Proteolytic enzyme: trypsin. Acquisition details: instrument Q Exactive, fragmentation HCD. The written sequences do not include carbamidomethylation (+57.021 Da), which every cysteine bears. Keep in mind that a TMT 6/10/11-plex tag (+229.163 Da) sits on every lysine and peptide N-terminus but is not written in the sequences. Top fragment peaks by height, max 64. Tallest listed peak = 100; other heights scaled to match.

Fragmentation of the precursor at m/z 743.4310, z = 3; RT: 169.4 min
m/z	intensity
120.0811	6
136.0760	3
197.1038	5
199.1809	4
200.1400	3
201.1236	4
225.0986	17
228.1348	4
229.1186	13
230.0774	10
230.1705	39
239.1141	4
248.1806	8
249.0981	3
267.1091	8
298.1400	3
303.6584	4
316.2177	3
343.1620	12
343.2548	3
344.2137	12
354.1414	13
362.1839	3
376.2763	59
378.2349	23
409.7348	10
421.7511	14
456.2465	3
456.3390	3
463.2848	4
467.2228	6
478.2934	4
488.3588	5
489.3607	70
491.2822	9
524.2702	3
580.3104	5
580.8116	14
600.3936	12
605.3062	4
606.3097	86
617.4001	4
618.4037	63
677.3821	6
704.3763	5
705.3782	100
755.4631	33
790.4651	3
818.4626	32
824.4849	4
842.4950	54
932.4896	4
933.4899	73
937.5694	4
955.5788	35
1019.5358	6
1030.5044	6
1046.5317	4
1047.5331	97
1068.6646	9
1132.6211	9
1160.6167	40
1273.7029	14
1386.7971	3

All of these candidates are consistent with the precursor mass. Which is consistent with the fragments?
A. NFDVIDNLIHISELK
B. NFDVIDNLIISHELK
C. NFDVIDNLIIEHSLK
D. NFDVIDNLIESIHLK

Answer B: NFDVIDNLIISHELK. b and y ion matches: 15 for A, 20 for B, 17 for C and 14 for D.

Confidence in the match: 0.99
Ions assigned: imm(F) (120.0811) | int. SH-CO (197.1038) | int. NL-CO (200.1400) | int. IS (201.1236) | int. SH (225.0986) | int. NL (228.1348) | int. ID (229.1186) | int. DN (230.0774) | whole tag (230.1705) | int. HE-CO (239.1141) | int. HE-H2O (249.0981) | int. HE (267.1091) | a(1) (316.2177) | int. IDN (343.1620) | b(1) (344.2137) | int. SHE (354.1414) | y(1) (376.2763) | y(4)++ (378.2349) | y(5)++ (421.7511) | int. IDNL (456.2465) | a(2) (463.2848) | int. ISHE (467.2228) | y(6)++ (478.2934) | y(2) (489.3607) | b(2) (491.2822) | y(3)-H2O (600.3936) | b(3) (606.3097) | y(3) (618.4037) | a(4) (677.3821) | b(4) (705.3782) | y(4) (755.4631) | a(5) (790.4651) | b(5) (818.4626) | y(5)-H2O (824.4849) | y(5) (842.4950) | b(6) (933.4899) | y(6)-H2O (937.5694) | y(6) (955.5788) | a(7) (1019.5358) | b(7)-NH3 (1030.5044) | b(7) (1047.5331) | y(7) (1068.6646) | a(8) (1132.6211) | b(8) (1160.6167) | b(9) (1273.7029) | b(10) (1386.7971)